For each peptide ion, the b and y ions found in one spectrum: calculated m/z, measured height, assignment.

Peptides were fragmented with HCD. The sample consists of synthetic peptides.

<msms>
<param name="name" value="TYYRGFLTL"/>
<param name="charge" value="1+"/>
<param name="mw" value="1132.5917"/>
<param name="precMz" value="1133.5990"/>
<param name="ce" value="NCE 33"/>
<ions>
<ion mz="233.150" intensity="1111" assignment="y2"/>
<ion mz="265.118" intensity="6460" assignment="b2"/>
<ion mz="428.182" intensity="2123" assignment="b3"/>
<ion mz="584.283" intensity="10000" assignment="b4"/>
<ion mz="706.425" intensity="2505" assignment="y6"/>
<ion mz="788.373" intensity="1627" assignment="b6"/>
<ion mz="869.488" intensity="1893" assignment="y7"/>
<ion mz="901.457" intensity="2500" assignment="b7"/>
<ion mz="1002.504" intensity="4475" assignment="b8"/>
<ion mz="1032.551" intensity="1611" assignment="y8"/>
</ions>
</msms>

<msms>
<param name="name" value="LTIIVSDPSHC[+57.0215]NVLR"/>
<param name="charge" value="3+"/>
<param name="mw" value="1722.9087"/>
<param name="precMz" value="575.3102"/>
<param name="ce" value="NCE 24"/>
<ions>
<ion mz="175.119" intensity="152" assignment="y1"/>
<ion mz="215.139" intensity="2734" assignment="b2"/>
<ion mz="288.203" intensity="59" assignment="y2"/>
<ion mz="328.223" intensity="1007" assignment="b3"/>
<ion mz="399.706" intensity="167" assignment="y6(2+)"/>
<ion mz="441.307" intensity="649" assignment="b4"/>
<ion mz="443.222" intensity="96" assignment="y7(2+)"/>
<ion mz="491.748" intensity="3027" assignment="y8(2+)"/>
<ion mz="501.314" intensity="61" assignment="y4"/>
<ion mz="540.376" intensity="195" assignment="b5"/>
<ion mz="549.261" intensity="854" assignment="y9(2+)"/>
<ion mz="592.777" intensity="3848" assignment="y10(2+)"/>
<ion mz="627.408" intensity="36" assignment="b6"/>
<ion mz="642.312" intensity="10000" assignment="y11(2+)"/>
<ion mz="661.345" intensity="201" assignment="y5"/>
<ion mz="698.854" intensity="8784" assignment="y12(2+)"/>
<ion mz="742.435" intensity="71" assignment="b7"/>
<ion mz="755.396" intensity="6543" assignment="y13(2+)"/>
<ion mz="798.404" intensity="133" assignment="y6"/>
<ion mz="805.920" intensity="1471" assignment="y14(2+)"/>
<ion mz="885.436" intensity="95" assignment="y7"/>
<ion mz="982.489" intensity="620" assignment="y8"/>
<ion mz="1097.516" intensity="79" assignment="y9"/>
<ion mz="1184.548" intensity="249" assignment="y10"/>
<ion mz="1223.609" intensity="28" assignment="b11"/>
<ion mz="1283.616" intensity="98" assignment="y11"/>
</ions>
</msms>

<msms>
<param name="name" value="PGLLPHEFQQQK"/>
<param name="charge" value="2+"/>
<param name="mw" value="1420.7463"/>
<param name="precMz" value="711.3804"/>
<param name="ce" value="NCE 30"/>
<ions>
<ion mz="147.113" intensity="897" assignment="y1"/>
<ion mz="155.081" intensity="2186" assignment="b2"/>
<ion mz="268.166" intensity="9219" assignment="b3"/>
<ion mz="275.171" intensity="222" assignment="y2"/>
<ion mz="381.250" intensity="2396" assignment="b4"/>
<ion mz="403.230" intensity="438" assignment="y3"/>
<ion mz="472.733" intensity="728" assignment="y7(2+)"/>
<ion mz="478.302" intensity="404" assignment="b5"/>
<ion mz="521.259" intensity="2043" assignment="y8(2+)"/>
<ion mz="531.289" intensity="480" assignment="y4"/>
<ion mz="574.298" intensity="344" assignment="b10(2+)"/>
<ion mz="577.801" intensity="563" assignment="y9(2+)"/>
<ion mz="615.361" intensity="204" assignment="b6"/>
<ion mz="638.328" intensity="148" assignment="b11(2+)"/>
<ion mz="662.854" intensity="215" assignment="y11(2+)"/>
<ion mz="678.357" intensity="812" assignment="y5"/>
<ion mz="744.404" intensity="217" assignment="b7"/>
<ion mz="807.400" intensity="922" assignment="y6"/>
<ion mz="891.472" intensity="218" assignment="b8"/>
<ion mz="944.458" intensity="1052" assignment="y7"/>
<ion mz="1019.531" intensity="556" assignment="b9"/>
<ion mz="1041.511" intensity="10000" assignment="y8"/>
<ion mz="1147.589" intensity="585" assignment="b10"/>
<ion mz="1154.595" intensity="424" assignment="y9"/>
<ion mz="1275.648" intensity="167" assignment="b11"/>
</ions>
</msms>

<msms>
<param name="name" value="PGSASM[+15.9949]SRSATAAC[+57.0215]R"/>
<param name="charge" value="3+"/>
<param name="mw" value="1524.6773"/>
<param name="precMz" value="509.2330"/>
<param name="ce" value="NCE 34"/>
<ions>
<ion mz="155.081" intensity="2152" assignment="b2"/>
<ion mz="242.114" intensity="688" assignment="b3"/>
<ion mz="477.224" intensity="492" assignment="y4"/>
<ion mz="490.241" intensity="586" assignment="y9(2+)"/>
<ion mz="563.758" intensity="523" assignment="y10(2+)"/>
<ion mz="607.274" intensity="1296" assignment="y11(2+)"/>
<ion mz="642.793" intensity="1161" assignment="y12(2+)"/>
<ion mz="686.309" intensity="2423" assignment="y13(2+)"/>
<ion mz="714.820" intensity="10000" assignment="y14(2+)"/>
</ions>
</msms>

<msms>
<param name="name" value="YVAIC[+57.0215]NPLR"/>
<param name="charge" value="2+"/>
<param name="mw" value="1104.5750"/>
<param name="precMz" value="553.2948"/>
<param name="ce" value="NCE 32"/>
<ions>
<ion mz="175.119" intensity="1465" assignment="y1"/>
<ion mz="263.139" intensity="3025" assignment="b2"/>
<ion mz="330.168" intensity="357" assignment="y5(2+)"/>
<ion mz="334.176" intensity="1500" assignment="b3"/>
<ion mz="385.256" intensity="617" assignment="y3"/>
<ion mz="386.710" intensity="291" assignment="y6(2+)"/>
<ion mz="499.299" intensity="797" assignment="y4"/>
<ion mz="659.329" intensity="3875" assignment="y5"/>
<ion mz="772.413" intensity="2478" assignment="y6"/>
<ion mz="843.451" intensity="10000" assignment="y7"/>
<ion mz="942.519" intensity="521" assignment="y8"/>
</ions>
</msms>

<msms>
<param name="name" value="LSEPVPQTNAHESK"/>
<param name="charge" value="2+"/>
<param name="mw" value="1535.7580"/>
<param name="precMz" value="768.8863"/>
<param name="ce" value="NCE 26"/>
<ions>
<ion mz="147.113" intensity="57" assignment="y1"/>
<ion mz="201.123" intensity="435" assignment="b2"/>
<ion mz="234.145" intensity="457" assignment="y2"/>
<ion mz="330.166" intensity="488" assignment="b3"/>
<ion mz="363.187" intensity="228" assignment="y3"/>
<ion mz="427.219" intensity="760" assignment="b4"/>
<ion mz="457.720" intensity="56" assignment="y8(2+)"/>
<ion mz="500.246" intensity="253" assignment="y4"/>
<ion mz="506.246" intensity="4275" assignment="y9(2+)"/>
<ion mz="526.287" intensity="1808" assignment="b5"/>
<ion mz="555.781" intensity="192" assignment="y10(2+)"/>
<ion mz="571.283" intensity="164" assignment="y5"/>
<ion mz="604.307" intensity="6479" assignment="y11(2+)"/>
<ion mz="668.828" intensity="1255" assignment="y12(2+)"/>
<ion mz="685.326" intensity="279" assignment="y6"/>
<ion mz="712.344" intensity="583" assignment="y13(2+)"/>
<ion mz="786.374" intensity="460" assignment="y7"/>
<ion mz="914.433" intensity="201" assignment="y8"/>
<ion mz="1011.485" intensity="10000" assignment="y9"/>
<ion mz="1037.526" intensity="79" assignment="b10"/>
<ion mz="1110.554" intensity="356" assignment="y10"/>
<ion mz="1174.585" intensity="163" assignment="b11"/>
<ion mz="1207.607" intensity="2576" assignment="y11"/>
<ion mz="1303.628" intensity="356" assignment="b12"/>
<ion mz="1336.649" intensity="123" assignment="y12"/>
</ions>
</msms>

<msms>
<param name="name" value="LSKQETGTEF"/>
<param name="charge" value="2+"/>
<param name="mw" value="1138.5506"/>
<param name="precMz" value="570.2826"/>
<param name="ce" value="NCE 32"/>
<ions>
<ion mz="166.086" intensity="10000" assignment="y1"/>
<ion mz="201.123" intensity="1716" assignment="b2"/>
<ion mz="295.129" intensity="1018" assignment="y2"/>
<ion mz="329.218" intensity="474" assignment="b3"/>
<ion mz="344.187" intensity="378" assignment="b6(2+)"/>
<ion mz="396.177" intensity="236" assignment="y3"/>
<ion mz="423.222" intensity="363" assignment="b8(2+)"/>
<ion mz="457.277" intensity="1521" assignment="b4"/>
<ion mz="470.225" intensity="586" assignment="y8(2+)"/>
<ion mz="487.743" intensity="382" assignment="b9(2+)"/>
<ion mz="554.246" intensity="414" assignment="y5"/>
<ion mz="586.320" intensity="1632" assignment="b5"/>
<ion mz="683.288" intensity="196" assignment="y6"/>
<ion mz="687.367" intensity="1443" assignment="b6"/>
<ion mz="744.389" intensity="1157" assignment="b7"/>
<ion mz="845.436" intensity="1791" assignment="b8"/>
<ion mz="939.442" intensity="2676" assignment="y8"/>
<ion mz="974.479" intensity="1656" assignment="b9"/>
<ion mz="1026.474" intensity="2820" assignment="y9"/>
</ions>
</msms>

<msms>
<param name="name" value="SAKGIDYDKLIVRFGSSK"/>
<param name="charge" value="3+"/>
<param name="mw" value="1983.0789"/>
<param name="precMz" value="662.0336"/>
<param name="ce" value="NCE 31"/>
<ions>
<ion mz="147.113" intensity="1284" assignment="y1"/>
<ion mz="159.076" intensity="839" assignment="b2"/>
<ion mz="234.145" intensity="524" assignment="y2"/>
<ion mz="287.171" intensity="435" assignment="b3"/>
<ion mz="321.177" intensity="252" assignment="y3"/>
<ion mz="344.193" intensity="1169" assignment="b4"/>
<ion mz="378.198" intensity="236" assignment="y4"/>
<ion mz="447.264" intensity="269" assignment="y8(2+)"/>
<ion mz="457.277" intensity="1028" assignment="b5"/>
<ion mz="503.806" intensity="957" assignment="y9(2+)"/>
<ion mz="525.267" intensity="435" assignment="y5"/>
<ion mz="546.290" intensity="763" assignment="b10(2+)"/>
<ion mz="567.853" intensity="2710" assignment="y10(2+)"/>
<ion mz="572.304" intensity="928" assignment="b6"/>
<ion mz="602.832" intensity="273" assignment="b11(2+)"/>
<ion mz="625.367" intensity="490" assignment="y11(2+)"/>
<ion mz="681.368" intensity="953" assignment="y6"/>
<ion mz="706.898" intensity="2325" assignment="y12(2+)"/>
<ion mz="730.417" intensity="165" assignment="b13(2+)"/>
<ion mz="735.367" intensity="284" assignment="b7"/>
<ion mz="764.412" intensity="3013" assignment="y13(2+)"/>
<ion mz="780.436" intensity="2673" assignment="y7"/>
<ion mz="820.954" intensity="1737" assignment="y14(2+)"/>
<ion mz="832.462" intensity="164" assignment="b15(2+)"/>
<ion mz="849.465" intensity="10000" assignment="y15(2+)"/>
<ion mz="875.978" intensity="272" assignment="b16(2+)"/>
<ion mz="893.520" intensity="3074" assignment="y8"/>
<ion mz="913.512" intensity="2130" assignment="y16(2+)"/>
<ion mz="919.494" intensity="579" assignment="b17(2+)"/>
<ion mz="978.489" intensity="583" assignment="b9"/>
<ion mz="1006.604" intensity="1926" assignment="y9"/>
<ion mz="1091.573" intensity="151" assignment="b10"/>
<ion mz="1134.699" intensity="340" assignment="y10"/>
<ion mz="1249.726" intensity="205" assignment="y11"/>
</ions>
</msms>

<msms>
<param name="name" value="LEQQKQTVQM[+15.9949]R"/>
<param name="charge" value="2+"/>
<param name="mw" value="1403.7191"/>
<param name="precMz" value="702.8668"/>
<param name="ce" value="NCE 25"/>
<ions>
<ion mz="175.119" intensity="680" assignment="y1"/>
<ion mz="243.134" intensity="1323" assignment="b2"/>
<ion mz="322.154" intensity="746" assignment="y2"/>
<ion mz="371.193" intensity="2036" assignment="b3"/>
<ion mz="450.213" intensity="3367" assignment="y3"/>
<ion mz="499.251" intensity="3162" assignment="b4"/>
<ion mz="517.774" intensity="552" assignment="y8(2+)"/>
<ion mz="549.281" intensity="1921" assignment="y4"/>
<ion mz="581.803" intensity="10000" assignment="y9(2+)"/>
<ion mz="627.346" intensity="1862" assignment="b5"/>
<ion mz="646.325" intensity="3342" assignment="y10(2+)"/>
<ion mz="650.329" intensity="4075" assignment="y5"/>
<ion mz="755.405" intensity="2300" assignment="b6"/>
<ion mz="778.388" intensity="8560" assignment="y6"/>
<ion mz="856.452" intensity="1290" assignment="b7"/>
<ion mz="906.483" intensity="3669" assignment="y7"/>
<ion mz="955.521" intensity="1407" assignment="b8"/>
<ion mz="1034.541" intensity="2261" assignment="y8"/>
</ions>
</msms>